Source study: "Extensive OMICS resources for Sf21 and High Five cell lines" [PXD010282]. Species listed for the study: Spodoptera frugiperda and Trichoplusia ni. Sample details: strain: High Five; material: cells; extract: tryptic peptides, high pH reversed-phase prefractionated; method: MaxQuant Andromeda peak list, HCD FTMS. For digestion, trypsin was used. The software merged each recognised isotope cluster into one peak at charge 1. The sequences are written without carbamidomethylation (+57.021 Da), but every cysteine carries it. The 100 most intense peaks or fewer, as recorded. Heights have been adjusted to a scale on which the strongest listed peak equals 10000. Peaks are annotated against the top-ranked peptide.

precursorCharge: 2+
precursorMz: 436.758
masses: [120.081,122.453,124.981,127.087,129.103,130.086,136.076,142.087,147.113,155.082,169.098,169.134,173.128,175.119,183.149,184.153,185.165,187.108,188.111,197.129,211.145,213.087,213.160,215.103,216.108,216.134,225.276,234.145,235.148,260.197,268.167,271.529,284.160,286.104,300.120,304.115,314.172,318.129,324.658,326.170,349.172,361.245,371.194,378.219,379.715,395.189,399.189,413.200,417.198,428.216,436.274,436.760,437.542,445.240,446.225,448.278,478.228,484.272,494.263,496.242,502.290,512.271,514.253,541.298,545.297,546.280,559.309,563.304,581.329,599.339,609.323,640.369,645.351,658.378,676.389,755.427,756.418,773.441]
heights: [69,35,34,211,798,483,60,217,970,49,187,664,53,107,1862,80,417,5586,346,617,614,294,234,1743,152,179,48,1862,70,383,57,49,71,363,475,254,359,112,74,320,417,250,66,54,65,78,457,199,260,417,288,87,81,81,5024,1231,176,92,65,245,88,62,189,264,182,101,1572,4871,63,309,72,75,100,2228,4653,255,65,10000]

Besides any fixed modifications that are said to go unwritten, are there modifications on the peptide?
Yes, list deamidation on N4.

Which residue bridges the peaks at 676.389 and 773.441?
Gap: 97.052 | Match: proline (P) | Residue mass: 97.053

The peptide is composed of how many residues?
Peptide length = 8 residues.

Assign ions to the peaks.
147.113 -> y1; 260.197 -> y2; 361.245 -> y3; 448.278 -> y4; 563.304 -> y5; 676.389 -> y6; 773.441 -> y7; 197.129 -> b2; 512.271 -> b5; 129.103 -> y1-H2O; 130.086 -> y1-NH3; 545.297 -> y5-H2O; 546.280 -> y5-NH3; 658.378 -> y6-H2O; 755.427 -> y7-H2O; 756.418 -> y7-NH3; 378.219 -> y7-H2O++; 494.263 -> b5-H2O; 169.134 -> a2; 436.760 -> parent++; 183.149 -> int(PL-CO); 211.145 -> int(PL); 286.104 -> int(N(+0.98)ST-H2O); 304.115 -> int(N(+0.98)ST); 326.170 -> int(PLN(+0.98)); 417.198 -> int(LN(+0.98)ST); 514.253 -> int(PLN(+0.98)ST); 184.153 -> int(PL-CO) M+1

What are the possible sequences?
VPLN(+0.98)STLK, 0.99

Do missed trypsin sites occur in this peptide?
None present.

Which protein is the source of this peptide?
Calcium-transporting ATPase (LOC118266866, A0A9R0D0Q2, Spodoptera frugiperda), residues 535 to 542; number of other genes with the same peptide: 2.

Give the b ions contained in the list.
b2 and b5.